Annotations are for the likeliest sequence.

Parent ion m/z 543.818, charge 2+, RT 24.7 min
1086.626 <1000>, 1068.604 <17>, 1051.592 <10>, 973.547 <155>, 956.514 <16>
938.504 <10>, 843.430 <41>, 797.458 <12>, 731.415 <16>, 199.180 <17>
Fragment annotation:
731.415 y6
973.547 y8
797.458 b6
843.430 y7-NH3
956.514 y8-NH3
938.504 b8-NH3
199.180 a2
1086.626 prec
Best hit: LIERERSAL (0.90)
PTMs: none
Elemental formula: C46H83N15O15
Calculated monoisotopic mass: 1085.6193 Da
Explained intensity: 98%
Bonds covered: 3 of 8
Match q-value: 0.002
Protein match: Zinc finger CCCH domain-containing protein 15 (ZC3H15, Q8WU90)
Position in protein: 235-243
Precursor neutral mass: 1085.621 Da
Stretches of unproven order: I2-E3, R4-R6, S7-L9

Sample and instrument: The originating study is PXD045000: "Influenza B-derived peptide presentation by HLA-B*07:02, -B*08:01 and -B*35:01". The sample derives from Homo sapiens. Recorded for this sample: strain: C1R.B*07:02; material: B-lymphoblastoid cells; genotype: transfected with HLA-B*07:02; treatment: uninfected; extract: HLA class I peptides immunopurified with W6/32 antibody; fraction: pool 2. Data were acquired on peptides that had not been treated with a protease. Instrument: Q Exactive.